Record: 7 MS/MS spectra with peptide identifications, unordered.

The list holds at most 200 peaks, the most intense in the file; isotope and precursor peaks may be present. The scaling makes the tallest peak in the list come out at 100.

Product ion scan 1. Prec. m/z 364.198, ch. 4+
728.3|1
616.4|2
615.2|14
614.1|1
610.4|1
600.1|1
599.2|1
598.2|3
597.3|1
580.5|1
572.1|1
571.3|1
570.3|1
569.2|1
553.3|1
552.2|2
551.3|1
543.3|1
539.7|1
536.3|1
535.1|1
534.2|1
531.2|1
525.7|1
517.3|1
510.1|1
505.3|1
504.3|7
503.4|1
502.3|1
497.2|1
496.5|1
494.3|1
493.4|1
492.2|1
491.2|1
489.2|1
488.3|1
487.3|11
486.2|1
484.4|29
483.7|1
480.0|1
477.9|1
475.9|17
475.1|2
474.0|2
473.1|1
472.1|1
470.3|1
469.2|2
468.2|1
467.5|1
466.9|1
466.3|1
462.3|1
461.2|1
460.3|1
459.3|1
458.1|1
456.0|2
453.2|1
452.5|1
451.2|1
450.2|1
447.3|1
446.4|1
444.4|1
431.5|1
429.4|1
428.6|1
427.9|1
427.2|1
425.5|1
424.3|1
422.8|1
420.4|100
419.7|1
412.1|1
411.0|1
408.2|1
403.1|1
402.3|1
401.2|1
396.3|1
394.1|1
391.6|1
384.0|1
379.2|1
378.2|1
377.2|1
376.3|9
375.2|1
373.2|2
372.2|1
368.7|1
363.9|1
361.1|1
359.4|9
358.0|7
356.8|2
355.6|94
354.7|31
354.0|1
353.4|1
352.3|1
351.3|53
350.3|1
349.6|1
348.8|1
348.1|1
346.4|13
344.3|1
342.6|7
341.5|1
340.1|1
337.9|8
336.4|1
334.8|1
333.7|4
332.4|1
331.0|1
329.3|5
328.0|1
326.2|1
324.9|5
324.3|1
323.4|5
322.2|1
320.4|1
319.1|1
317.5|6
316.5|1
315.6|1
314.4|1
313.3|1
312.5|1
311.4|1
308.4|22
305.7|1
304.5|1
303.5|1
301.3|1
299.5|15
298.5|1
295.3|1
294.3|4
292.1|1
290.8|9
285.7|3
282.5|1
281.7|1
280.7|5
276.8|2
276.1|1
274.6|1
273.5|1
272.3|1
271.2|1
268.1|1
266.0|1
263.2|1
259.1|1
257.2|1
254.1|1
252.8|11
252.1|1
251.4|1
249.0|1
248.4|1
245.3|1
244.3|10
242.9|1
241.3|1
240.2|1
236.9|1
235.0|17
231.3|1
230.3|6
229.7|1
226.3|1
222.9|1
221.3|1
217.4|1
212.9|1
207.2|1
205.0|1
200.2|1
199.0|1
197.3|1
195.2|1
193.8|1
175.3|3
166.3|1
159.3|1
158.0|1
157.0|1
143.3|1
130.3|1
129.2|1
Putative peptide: [TMT6plex]-EQQIEEHRR
Probability correct: 99%
Calculated mass: 1452.7636 Da; Backbone bonds with an ion: 6 of 8; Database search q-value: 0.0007; Source protein: Drebrin (Dbn1, Q9QXS6); Residues: 229-237; Precursor neutral mass: 1452.763 Da; Order taken from the database: I4-E5, H7-R8
Fragment matches: 175.3 = y1, 235.0 = y3++, 244.3 = b2++, 280.7 = y6+++, 299.5 = y4++, 308.4 = b3++, 323.4 = y7+++, 354.7 = y5-H2O++, 355.6 = b4-H2O++, 359.4 = b1, 420.4 = y6++, 484.4 = y7++, 487.3 = b2, 488.3 = b2 isotope, 598.2 = b3-NH3, 599.2 = b3-NH3 isotope, 615.2 = b3, 616.4 = b3 isotope

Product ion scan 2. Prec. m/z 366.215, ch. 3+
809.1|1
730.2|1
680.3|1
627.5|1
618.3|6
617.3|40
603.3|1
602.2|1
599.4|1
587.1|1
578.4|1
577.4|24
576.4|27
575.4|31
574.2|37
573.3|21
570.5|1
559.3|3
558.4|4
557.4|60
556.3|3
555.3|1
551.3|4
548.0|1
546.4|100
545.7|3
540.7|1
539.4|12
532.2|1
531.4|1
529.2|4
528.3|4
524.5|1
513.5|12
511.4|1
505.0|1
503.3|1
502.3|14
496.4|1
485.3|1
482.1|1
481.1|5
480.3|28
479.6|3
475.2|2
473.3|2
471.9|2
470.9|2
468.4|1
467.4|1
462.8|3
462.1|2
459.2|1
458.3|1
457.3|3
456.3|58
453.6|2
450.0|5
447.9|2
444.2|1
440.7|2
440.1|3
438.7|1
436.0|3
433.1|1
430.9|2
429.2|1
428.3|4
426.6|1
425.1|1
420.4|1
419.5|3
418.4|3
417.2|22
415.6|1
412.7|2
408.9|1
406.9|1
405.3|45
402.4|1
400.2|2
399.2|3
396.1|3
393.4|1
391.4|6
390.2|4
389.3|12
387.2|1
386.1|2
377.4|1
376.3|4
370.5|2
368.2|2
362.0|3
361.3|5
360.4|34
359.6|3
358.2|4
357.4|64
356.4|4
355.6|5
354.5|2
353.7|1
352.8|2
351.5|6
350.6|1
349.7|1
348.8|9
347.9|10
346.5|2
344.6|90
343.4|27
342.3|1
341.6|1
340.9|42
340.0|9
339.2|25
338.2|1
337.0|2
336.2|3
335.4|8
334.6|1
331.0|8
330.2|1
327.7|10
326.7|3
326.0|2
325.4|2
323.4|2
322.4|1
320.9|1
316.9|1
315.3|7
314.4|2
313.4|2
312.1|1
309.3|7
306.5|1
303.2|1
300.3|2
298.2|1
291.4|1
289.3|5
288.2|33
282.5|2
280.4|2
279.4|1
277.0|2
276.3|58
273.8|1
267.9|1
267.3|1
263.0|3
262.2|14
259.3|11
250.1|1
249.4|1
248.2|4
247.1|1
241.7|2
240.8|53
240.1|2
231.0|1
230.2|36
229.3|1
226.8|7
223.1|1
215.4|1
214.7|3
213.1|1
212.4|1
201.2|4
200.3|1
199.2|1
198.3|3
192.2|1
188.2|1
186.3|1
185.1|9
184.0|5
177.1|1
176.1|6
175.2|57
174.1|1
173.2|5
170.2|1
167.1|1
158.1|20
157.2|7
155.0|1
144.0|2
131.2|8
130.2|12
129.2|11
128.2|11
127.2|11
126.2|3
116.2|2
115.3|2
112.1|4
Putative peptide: [TMT6plex]-HIAEELR
Probability correct: 95%
Calculated mass: 1095.6239 Da; Backbone bonds with an ion: 5 of 6; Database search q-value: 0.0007; Precursor neutral mass: 1095.623 Da; Order taken from the database: H1-I2
Fragment matches: 158.1 = y1-NH3, 175.2 = y1, 240.8 = b2++, 276.3 = b3++, 288.2 = y2, 339.2 = a1, 340.9 = b4++, 360.4 = p-H2O+++, 405.3 = b5++, 417.2 = y3, 418.4 = y3 isotope, 480.3 = b2, 546.4 = y4, 617.3 = y5, 618.3 = y5 isotope

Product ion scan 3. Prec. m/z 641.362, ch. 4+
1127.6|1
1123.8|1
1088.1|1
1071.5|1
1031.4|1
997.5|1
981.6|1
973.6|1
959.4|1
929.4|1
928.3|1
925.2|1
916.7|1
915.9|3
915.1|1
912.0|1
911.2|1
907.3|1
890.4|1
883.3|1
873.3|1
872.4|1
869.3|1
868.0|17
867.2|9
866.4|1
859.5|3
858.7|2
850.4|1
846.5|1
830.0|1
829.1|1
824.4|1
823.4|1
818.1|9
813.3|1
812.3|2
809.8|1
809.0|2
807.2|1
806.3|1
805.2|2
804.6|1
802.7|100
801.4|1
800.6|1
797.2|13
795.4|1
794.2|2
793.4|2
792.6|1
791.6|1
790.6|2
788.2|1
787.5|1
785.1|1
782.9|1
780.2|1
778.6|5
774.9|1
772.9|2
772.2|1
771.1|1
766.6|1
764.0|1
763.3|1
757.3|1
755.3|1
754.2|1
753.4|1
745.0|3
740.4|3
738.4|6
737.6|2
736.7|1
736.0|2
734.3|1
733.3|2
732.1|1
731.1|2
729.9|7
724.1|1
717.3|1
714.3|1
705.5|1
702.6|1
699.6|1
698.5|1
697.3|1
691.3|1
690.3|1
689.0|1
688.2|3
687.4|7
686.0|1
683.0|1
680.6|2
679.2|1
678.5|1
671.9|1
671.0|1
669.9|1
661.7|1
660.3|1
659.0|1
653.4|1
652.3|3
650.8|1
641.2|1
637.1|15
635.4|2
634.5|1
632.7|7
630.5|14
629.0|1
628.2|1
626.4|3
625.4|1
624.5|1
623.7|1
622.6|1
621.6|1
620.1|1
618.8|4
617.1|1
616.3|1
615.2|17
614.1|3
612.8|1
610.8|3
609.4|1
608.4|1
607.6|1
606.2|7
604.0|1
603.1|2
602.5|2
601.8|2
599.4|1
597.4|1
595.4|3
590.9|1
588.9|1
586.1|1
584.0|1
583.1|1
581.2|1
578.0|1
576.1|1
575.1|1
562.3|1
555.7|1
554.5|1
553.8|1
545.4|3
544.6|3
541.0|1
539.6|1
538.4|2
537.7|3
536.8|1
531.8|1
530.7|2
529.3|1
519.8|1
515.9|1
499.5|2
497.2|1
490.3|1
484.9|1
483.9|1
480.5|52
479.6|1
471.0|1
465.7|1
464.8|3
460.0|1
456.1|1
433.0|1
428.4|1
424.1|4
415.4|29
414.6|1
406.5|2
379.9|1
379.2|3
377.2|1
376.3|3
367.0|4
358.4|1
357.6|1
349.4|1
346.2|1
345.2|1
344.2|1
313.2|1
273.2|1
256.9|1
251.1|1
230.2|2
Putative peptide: [TMT6plex]-DRVNDVC[Carbamidomethyl]TNGQDLIK[TMT6plex]K[TMT6plex]
Probability correct: 99%
Calculated mass: 2561.4204 Da; Backbone bonds with an ion: 7 of 15; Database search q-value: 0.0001; Source protein: Spectrin alpha chain, non-erythrocytic 1 (Sptan1, P16546); Residues: 1924-1939; Precursor neutral mass: 2561.419 Da; Order taken from the database: D1-D5, C7-T8, G10-Q11, L13-K15
Fragment matches: 376.3 = y1, 377.2 = y1 isotope, 415.4 = b5++, 464.8 = b6++, 480.5 = y4++, 595.4 = b8++, 630.5 = y7++, 637.1 = p-H2O++++, 652.3 = b9++, 687.4 = y8++, 745.0 = b11++, 802.7 = b12++, 818.1 = y10++, 868.0 = y11++

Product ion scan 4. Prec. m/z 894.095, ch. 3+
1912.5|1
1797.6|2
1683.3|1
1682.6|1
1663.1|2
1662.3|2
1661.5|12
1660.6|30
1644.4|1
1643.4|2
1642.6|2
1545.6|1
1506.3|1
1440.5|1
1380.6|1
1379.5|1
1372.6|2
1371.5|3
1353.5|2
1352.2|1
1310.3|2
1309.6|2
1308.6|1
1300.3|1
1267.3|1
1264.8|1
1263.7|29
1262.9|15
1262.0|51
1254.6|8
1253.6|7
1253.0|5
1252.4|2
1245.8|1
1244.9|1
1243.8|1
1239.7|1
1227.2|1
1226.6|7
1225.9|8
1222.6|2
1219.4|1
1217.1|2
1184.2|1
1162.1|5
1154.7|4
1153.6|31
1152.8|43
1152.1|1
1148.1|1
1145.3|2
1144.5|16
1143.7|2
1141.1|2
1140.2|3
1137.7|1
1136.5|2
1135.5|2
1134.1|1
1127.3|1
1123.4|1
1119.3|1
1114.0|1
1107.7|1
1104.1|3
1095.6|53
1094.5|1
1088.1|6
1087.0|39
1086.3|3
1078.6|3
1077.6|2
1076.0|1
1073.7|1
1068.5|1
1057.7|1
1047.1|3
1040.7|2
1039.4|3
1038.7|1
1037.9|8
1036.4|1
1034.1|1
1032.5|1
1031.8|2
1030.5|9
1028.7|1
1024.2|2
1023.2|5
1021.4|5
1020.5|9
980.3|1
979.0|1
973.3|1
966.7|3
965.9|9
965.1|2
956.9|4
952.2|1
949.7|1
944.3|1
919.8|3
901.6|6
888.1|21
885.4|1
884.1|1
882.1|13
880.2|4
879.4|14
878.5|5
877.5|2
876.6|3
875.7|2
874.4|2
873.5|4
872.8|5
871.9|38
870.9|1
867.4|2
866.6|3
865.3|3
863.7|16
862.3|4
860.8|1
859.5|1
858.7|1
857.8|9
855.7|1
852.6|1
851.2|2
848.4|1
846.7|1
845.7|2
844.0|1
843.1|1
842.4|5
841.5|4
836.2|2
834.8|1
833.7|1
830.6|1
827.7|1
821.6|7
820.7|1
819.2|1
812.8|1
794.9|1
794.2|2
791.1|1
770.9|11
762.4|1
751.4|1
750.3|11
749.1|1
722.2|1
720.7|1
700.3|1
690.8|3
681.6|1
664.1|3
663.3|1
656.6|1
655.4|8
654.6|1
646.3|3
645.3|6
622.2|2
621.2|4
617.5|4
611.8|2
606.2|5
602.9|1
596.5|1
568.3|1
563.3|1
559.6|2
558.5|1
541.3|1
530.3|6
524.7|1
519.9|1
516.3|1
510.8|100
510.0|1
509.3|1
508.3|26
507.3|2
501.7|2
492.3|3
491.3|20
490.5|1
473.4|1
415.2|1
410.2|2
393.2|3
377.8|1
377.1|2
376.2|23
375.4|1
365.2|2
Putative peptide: [TMT6plex]-YDLEEC[Carbamidomethyl]TC[Carbamidomethyl]ASSDGK[TMT6plex]DDK[TMT6plex]
Probability correct: 99%
Calculated mass: 2679.2612 Da; Backbone bonds with an ion: 13 of 16; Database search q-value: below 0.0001; Source protein: Disintegrin and metalloproteinase domain-containing protein 10 (Adam10, O35598); Residues: 576-592; Precursor neutral mass: 2679.263 Da; Order taken from the database: S10-D12, G13-K14
Fragment matches: 365.2 = a1, 376.2 = y1, 377.1 = y1 isotope, 393.2 = b1, 491.3 = y2, 492.3 = y2 isotope, 508.3 = b2, 509.3 = b2 isotope, 510.8 = y5++, 606.2 = y3, 621.2 = b3, 622.2 = b3 isotope, 655.4 = y8++, 690.8 = y9++, 750.3 = b4, 751.4 = b4 isotope, 770.9 = y10++, 879.4 = b5, 880.2 = b5 isotope, 888.1 = p-H2O+++, 965.9 = y13++, 1020.5 = y5, 1030.5 = y14++, 1037.9 = b14++, 1039.4 = b6, 1087.0 = y15++, 1095.6 = b15++, 1144.5 = y16++, 1152.8 = b16++, 1309.6 = y8, 1353.5 = b9-H2O, 1371.5 = b9, 1372.6 = b9 isotope, 1660.6 = b12, 1661.5 = b12 isotope

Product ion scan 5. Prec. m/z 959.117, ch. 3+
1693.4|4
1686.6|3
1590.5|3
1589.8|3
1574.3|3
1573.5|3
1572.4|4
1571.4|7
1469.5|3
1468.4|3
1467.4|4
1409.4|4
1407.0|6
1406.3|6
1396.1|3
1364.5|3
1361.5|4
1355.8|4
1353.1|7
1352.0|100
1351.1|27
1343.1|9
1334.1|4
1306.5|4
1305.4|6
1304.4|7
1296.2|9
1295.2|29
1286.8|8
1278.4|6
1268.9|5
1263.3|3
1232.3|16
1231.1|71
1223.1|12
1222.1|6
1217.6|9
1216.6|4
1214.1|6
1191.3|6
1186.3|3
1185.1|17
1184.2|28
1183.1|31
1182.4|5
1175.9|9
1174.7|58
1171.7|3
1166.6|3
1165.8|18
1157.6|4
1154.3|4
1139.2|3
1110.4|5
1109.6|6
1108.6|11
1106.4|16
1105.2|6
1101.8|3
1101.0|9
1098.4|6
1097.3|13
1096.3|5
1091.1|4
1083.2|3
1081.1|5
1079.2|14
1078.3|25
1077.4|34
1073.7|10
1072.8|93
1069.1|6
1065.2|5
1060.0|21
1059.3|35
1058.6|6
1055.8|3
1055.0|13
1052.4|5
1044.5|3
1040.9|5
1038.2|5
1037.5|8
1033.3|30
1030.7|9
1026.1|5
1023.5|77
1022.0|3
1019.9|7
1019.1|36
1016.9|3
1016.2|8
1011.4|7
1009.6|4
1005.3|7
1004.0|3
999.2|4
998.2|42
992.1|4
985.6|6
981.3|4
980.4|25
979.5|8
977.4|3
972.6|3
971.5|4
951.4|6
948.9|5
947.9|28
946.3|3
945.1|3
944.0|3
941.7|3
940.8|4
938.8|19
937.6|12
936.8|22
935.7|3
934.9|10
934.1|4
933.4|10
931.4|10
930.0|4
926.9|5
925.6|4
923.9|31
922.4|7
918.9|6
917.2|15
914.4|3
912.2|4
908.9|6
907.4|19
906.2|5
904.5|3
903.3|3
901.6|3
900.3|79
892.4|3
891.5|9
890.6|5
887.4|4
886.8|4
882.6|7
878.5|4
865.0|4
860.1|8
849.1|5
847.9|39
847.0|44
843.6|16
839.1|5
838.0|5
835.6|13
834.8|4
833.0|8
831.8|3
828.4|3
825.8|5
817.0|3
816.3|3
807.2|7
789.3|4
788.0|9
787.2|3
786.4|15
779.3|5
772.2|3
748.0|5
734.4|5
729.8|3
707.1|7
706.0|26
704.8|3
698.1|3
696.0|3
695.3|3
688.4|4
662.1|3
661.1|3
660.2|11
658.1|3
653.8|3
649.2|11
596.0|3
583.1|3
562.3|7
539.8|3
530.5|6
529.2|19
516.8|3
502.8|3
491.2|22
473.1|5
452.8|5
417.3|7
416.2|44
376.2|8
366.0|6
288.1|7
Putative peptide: [TMT6plex]-WTC[Carbamidomethyl]ASSSSSPQYNIC[Carbamidomethyl]EQMIQIR
Probability correct: 99%
Calculated mass: 2874.3302 Da; Backbone bonds with an ion: 11 of 21; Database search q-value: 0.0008; Source protein: Cytoplasmic FMR1-interacting protein 1 (Cyfip1, Q7TMB8); Residues: 332-353; Precursor neutral mass: 2874.329 Da; Order taken from the database: W1-S6, P10-Y12, E16-Q17
Fragment matches: 288.1 = y2, 416.2 = y3, 417.3 = y3 isotope, 529.2 = y4, 649.2 = a3, 660.2 = y5, 661.1 = y5 isotope, 786.4 = b12++, 843.6 = b13++, 847.0 = y13++, 900.3 = b14++, 917.2 = y7, 922.4 = b6, 980.4 = b15++, 1077.4 = y8, 1078.3 = y8 isotope, 1108.6 = b17++, 1351.1 = b21++

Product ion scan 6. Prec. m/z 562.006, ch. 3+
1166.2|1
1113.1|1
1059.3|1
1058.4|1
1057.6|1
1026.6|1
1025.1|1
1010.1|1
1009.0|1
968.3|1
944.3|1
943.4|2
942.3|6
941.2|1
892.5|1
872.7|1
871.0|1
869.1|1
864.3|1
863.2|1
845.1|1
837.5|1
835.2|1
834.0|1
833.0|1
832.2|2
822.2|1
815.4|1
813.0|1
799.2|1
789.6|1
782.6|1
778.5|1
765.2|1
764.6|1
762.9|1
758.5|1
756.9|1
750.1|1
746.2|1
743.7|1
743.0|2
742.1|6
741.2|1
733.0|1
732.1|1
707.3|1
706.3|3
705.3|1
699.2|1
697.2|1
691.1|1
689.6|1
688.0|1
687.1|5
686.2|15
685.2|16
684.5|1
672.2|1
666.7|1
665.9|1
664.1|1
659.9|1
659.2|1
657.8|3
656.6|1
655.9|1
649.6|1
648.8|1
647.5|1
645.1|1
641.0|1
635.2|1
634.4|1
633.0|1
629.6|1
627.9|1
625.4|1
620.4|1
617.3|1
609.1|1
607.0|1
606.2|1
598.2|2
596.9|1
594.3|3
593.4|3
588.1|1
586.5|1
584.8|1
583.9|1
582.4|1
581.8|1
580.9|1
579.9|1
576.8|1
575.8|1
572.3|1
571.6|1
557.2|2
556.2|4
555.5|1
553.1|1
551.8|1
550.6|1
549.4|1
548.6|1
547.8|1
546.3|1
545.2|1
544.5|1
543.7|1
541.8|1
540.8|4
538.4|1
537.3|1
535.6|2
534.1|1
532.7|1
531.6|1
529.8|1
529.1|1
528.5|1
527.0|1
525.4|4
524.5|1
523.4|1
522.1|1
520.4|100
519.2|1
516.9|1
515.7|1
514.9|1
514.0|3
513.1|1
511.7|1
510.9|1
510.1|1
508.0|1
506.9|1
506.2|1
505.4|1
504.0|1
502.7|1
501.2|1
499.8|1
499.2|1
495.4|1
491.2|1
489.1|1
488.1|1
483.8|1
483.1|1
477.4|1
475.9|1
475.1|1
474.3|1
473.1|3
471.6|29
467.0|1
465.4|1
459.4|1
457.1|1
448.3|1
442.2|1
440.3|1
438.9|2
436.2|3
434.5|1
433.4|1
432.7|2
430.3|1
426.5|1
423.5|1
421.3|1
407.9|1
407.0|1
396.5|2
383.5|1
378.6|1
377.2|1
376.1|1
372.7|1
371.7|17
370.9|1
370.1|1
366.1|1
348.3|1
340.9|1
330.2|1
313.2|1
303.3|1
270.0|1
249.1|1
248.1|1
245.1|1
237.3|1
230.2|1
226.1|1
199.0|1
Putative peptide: [TMT6plex]-ALVTSGLAPGDPK[TMT6plex]
Probability correct: 90%
Calculated mass: 1682.9973 Da; Backbone bonds with an ion: 4 of 12; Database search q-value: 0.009; Source protein: Fanconi anemia core complex-associated protein 100 (Faap100, A2ACJ2); Residues: 255-267; Precursor neutral mass: 1682.996 Da; Order taken from the database: A1-L7, G10-D11, P12-K13
Fragment matches: 371.7 = y5++, 436.2 = b7++, 471.6 = b8++, 473.1 = y2, 520.4 = b9++, 556.2 = p-H2O+++, 742.1 = y5, 743.0 = y5 isotope, 942.3 = b8, 943.4 = b8 isotope

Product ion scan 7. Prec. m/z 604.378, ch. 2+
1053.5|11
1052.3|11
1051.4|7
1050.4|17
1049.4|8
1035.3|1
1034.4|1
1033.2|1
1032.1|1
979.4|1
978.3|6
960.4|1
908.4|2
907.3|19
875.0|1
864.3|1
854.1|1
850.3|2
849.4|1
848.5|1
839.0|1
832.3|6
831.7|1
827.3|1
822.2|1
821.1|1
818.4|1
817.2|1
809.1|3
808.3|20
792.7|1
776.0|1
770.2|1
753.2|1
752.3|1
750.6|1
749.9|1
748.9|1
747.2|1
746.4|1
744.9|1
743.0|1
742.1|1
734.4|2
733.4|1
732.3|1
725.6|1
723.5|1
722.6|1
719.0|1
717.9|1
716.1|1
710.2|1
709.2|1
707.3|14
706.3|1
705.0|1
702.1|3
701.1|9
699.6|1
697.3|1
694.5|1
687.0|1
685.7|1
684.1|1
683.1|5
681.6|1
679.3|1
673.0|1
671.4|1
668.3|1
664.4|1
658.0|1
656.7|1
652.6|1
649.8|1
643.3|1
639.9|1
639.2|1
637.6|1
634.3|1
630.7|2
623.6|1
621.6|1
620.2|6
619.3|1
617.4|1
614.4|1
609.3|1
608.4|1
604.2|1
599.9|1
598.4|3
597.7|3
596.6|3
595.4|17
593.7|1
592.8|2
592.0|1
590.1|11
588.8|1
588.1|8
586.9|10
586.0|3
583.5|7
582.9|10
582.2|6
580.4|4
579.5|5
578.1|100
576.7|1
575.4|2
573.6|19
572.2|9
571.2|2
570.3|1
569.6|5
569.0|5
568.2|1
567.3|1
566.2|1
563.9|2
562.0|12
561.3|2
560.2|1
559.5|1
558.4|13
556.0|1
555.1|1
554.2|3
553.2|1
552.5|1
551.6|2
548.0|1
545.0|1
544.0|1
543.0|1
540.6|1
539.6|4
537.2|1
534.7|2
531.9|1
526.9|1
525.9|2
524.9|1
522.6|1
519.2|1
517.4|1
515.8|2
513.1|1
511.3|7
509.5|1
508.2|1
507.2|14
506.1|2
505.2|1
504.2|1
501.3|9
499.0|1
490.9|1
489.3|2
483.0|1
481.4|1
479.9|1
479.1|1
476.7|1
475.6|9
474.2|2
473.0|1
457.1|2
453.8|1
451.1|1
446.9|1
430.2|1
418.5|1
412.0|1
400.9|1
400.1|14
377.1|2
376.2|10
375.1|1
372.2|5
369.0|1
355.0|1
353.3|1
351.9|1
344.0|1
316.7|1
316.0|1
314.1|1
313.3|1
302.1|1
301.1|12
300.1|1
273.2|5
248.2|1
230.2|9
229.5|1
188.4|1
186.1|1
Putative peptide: [TMT6plex]-AVTSIMK[TMT6plex]
Probability correct: 98%
Calculated mass: 1206.7412 Da; Backbone bonds with an ion: 6 of 6; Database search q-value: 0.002; Precursor neutral mass: 1206.741 Da; Order taken from the database: none
Fragment matches: 273.2 = a1, 301.1 = b1, 372.2 = a2, 376.2 = y1, 377.1 = y1 isotope, 400.1 = b2, 400.9 = b2 isotope, 501.3 = b3, 507.2 = y2, 508.2 = y2 isotope, 595.4 = p-H2O++, 620.2 = y3, 701.1 = b5, 702.1 = b5 isotope, 707.3 = y4, 808.3 = y5, 809.1 = y5 isotope, 832.3 = b6, 907.3 = y6, 908.4 = y6 isotope

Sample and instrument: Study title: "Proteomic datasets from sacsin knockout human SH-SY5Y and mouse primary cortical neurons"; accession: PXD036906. This one is from Mus musculus. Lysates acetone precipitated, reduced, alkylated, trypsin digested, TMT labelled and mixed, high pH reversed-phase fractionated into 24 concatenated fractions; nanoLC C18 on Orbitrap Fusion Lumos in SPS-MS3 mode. Digestion enzyme: trypsin. The spectra were recorded with CID fragmentation. Low-resolution MS/MS; allow 0.5 m/z on fragment masses.